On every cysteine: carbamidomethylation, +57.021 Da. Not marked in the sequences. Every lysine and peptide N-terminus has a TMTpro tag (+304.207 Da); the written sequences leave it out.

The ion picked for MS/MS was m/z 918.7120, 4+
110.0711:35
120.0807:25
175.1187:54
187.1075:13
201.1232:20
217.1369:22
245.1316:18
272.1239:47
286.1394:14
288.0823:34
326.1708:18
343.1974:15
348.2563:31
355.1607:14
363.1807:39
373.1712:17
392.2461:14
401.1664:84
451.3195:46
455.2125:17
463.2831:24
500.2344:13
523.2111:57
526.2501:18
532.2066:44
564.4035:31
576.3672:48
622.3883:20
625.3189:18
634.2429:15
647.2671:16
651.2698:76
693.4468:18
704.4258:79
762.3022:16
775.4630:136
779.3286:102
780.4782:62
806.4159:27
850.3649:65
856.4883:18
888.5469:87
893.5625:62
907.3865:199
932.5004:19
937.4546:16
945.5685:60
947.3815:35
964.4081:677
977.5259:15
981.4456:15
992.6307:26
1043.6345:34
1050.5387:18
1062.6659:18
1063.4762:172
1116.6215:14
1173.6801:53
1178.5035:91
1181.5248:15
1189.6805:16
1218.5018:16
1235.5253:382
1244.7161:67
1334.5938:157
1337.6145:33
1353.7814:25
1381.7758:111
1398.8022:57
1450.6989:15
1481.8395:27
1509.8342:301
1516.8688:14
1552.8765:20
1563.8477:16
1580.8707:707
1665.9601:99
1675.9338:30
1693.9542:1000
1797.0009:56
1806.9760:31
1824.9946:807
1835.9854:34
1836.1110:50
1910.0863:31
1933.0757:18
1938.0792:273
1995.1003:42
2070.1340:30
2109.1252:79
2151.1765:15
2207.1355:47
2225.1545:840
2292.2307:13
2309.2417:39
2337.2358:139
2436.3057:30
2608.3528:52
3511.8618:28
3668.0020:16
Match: SALQAIGVEAHQAIMIGDDIVGDVGGAQQCGMR [firm, 99%]
Modified residues: only the fixed ones; Monoisotopic mass: 3670.8190 Da; Error: -0.0 ppm; Bonds covered: 29 of 32; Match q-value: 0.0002; Stretches of unproven order: V8-E9, G31-M32
Ions assigned: immonium H at 110.0711, y_1 at 175.1187, IM-CO internal at 217.1369, IM internal at 245.1316, VGD internal at 272.1239, GVE internal at 286.1394, GDD internal at 288.0823, y_3 at 363.1807, b_1 at 392.2461, IGDD internal at 401.1664, b_2 at 463.2831, y_4 at 523.2111, b_3 at 576.3672, y_5-NH3 at 634.2429, y_5 at 651.2698, b_4 at 704.4258, y_6-NH3 at 762.3022, b_5 at 775.4630, y_6 at 779.3286, y_7 at 850.3649, b_6 at 888.5469, y_8 at 907.3865, b_7 at 945.5685, y_9-NH3 at 947.3815, y_9 at 964.4081, y_10 at 1063.4762, b_9 at 1173.6801, y_11 at 1178.5035, y_12-NH3 at 1218.5018, y_12 at 1235.5253, b_10 at 1244.7161, y_13 at 1334.5938, a_11 at 1353.7814, b_11 at 1381.7758, a_12 at 1481.8395, b_12 at 1509.8342, a_13 at 1552.8765, b_13-NH3 at 1563.8477, b_13 at 1580.8707, a_14 at 1665.9601, b_14-H2O at 1675.9338, b_14 at 1693.9542, a_15 at 1797.0009, b_15-H2O at 1806.9760, b_15 at 1824.9946, a_16 at 1910.0863, b_16 at 1938.0792, b_17 at 1995.1003, b_19-H2O at 2207.1355, b_19 at 2225.1545

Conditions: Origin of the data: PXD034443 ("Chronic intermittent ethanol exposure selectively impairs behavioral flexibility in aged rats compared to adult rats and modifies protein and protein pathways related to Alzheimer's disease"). Sample organism: Rattus norvegicus. Sample conditions: material: hippocampus; time: aged (70 weeks old at start); tmt mix: ethanol gavage and water gavage rats; fraction: 24. Digestion: trypsin. Acquired on Q Exactive HF.